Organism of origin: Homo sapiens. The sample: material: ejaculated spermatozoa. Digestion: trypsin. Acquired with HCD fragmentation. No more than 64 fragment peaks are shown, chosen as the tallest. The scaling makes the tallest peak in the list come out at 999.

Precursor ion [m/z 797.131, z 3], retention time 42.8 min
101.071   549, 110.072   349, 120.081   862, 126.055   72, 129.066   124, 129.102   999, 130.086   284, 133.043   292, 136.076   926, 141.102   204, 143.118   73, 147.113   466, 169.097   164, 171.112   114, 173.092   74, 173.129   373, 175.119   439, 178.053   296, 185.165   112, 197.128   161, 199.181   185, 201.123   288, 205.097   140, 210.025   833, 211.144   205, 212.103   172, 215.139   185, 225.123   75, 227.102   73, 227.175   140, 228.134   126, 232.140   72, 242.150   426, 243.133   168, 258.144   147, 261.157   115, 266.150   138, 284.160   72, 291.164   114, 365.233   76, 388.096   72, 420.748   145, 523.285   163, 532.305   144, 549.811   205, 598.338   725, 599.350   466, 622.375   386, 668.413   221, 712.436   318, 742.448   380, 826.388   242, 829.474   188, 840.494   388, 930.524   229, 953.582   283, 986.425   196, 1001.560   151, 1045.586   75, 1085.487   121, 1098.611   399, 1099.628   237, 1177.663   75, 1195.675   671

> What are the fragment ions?
- y1+, 147.113
- y3+, 291.164
- y5+, 532.305
- y7+, 742.448
- y8+, 829.474
- y9+, 930.524
- y10+, 1001.560
- y11+, 1098.611
- y11++, 549.811
- y12+, 1195.675
- y12++, 598.338
- b2+, 173.092
- b6+, 599.350
- b7+, 712.436
- b8+, 840.494
- b8++, 420.748
- b9+, 953.582
- y1-H2O+, 129.102
- y1-NH3+, 130.086
- y5-NH3++, 258.144
- y12-H2O+, 1177.663
- PPA internal, 266.150
- Q immonium, 101.071

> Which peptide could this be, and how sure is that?
* ATIKGQIQLLQPPATSPLLQGSK (prob. 99%)

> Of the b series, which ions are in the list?
b2, b6, b7, b8 and b9.

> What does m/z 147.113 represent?
Ion: y1+. m/z: 147.113. Corresponds to the last residue (K), charge 1+.

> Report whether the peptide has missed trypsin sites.
It contains 1, located after K4.